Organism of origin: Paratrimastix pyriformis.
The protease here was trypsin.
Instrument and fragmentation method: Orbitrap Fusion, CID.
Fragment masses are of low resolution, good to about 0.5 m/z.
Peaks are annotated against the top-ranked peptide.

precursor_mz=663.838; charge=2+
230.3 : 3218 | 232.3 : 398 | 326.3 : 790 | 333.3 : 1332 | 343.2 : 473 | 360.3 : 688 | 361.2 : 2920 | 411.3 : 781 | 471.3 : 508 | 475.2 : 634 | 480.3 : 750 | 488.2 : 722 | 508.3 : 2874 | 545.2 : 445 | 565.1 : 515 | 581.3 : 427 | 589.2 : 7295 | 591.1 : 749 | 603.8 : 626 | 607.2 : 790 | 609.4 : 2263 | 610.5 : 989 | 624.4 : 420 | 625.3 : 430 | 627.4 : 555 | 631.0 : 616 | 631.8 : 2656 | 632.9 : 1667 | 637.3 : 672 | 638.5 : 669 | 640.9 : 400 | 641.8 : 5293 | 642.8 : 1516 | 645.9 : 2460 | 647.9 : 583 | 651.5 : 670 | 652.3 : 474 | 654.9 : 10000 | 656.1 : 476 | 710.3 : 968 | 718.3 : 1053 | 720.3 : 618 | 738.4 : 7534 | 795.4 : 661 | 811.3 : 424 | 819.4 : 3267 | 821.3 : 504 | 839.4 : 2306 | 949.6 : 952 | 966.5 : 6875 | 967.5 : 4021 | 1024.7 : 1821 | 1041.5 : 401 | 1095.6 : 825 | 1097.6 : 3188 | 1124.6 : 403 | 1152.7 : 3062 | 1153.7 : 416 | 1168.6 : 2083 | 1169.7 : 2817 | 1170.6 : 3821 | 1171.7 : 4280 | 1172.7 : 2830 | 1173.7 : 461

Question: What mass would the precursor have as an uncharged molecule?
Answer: (m/z − 1.00728) × 2 = 1325.661 Da.

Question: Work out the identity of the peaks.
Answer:
- y3, 360.3
- y5, 589.2
- y6, 718.3
- y7, 819.4
- y8, 966.5
- b1, 361.2
- b2, 508.3
- b3, 609.4
- b4, 738.4
- b5, 839.4
- b7, 1024.7
- b8, 1152.7
- y3-NH3, 343.2
- y4-NH3, 471.3
- b4-H2O, 720.3
- a1, 333.3
- a2, 480.3
- a3, 581.3
- a8, 1124.6
- b6-H2O or y8-NH3, 949.6
- prec-H2O^2, 654.9
- b3+i, 610.5
- b8+i, 1153.7

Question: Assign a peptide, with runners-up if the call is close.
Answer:
1. (tmt)-MFTETQGQR, confident, 99%

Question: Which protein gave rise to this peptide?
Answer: Polypyrimidine tract-binding protein 3 (PAPYR_406, A0ABQ8UZY9), residues 389 to 397.